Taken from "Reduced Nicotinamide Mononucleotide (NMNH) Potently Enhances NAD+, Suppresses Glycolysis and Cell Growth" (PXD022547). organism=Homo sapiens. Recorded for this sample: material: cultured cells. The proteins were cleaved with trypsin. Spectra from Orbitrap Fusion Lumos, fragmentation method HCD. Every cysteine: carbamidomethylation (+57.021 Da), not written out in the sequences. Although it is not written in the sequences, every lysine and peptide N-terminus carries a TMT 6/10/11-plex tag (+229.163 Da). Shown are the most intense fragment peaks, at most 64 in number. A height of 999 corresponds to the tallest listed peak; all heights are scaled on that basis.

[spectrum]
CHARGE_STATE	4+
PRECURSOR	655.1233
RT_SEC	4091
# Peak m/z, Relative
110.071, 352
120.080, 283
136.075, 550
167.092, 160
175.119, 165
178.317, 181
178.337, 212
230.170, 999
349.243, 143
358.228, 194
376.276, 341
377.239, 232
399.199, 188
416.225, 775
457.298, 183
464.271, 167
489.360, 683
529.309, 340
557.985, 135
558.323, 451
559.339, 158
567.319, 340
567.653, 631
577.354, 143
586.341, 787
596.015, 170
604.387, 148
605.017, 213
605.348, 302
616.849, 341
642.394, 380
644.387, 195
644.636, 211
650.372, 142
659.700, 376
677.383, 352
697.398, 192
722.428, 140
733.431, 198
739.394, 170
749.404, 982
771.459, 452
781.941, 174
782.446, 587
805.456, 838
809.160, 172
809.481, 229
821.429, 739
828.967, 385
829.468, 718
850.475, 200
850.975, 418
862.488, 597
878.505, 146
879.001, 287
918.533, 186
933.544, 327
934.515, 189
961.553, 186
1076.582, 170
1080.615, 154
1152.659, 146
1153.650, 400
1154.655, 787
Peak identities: 110.071 -> imm. H; 136.075 -> imm. Y; 175.119 -> y_1; 230.170 -> cleaved tag; 358.228 -> b_1; 399.199 -> y_4-17; 416.225 -> y_4; 457.298 -> b_2; 529.309 -> y_5; 567.319 -> b_10^3; 567.653 -> b_10^3 isotope; 586.341 -> b_3; 605.017 -> b_11^3; 605.348 -> b_11^3 isotope; 642.394 -> y_6; 739.394 -> internal N[Deamidated]EKH; 749.404 -> b_4; 771.459 -> y_11^2; 781.941 -> b_9^2; 805.456 -> y_7; 828.967 -> y_12^2; 829.468 -> y_12^2 isotope; 850.475 -> b_10^2; 862.488 -> b_5; 878.505 -> y_13^2; 879.001 -> y_13^2 isotope; 918.533 -> y_8; 961.553 -> b_6; 1076.582 -> b_7
Best candidate: QVEYLVN[Deamidated]EKHIYLLPSGR - almost certain, 99%
Modified residues: deamidation on N7; Intensity explained: 55%; Backbone bonds with an ion: 14 of 17; Species: Homo sapiens; Observed mass: 2616.464 Da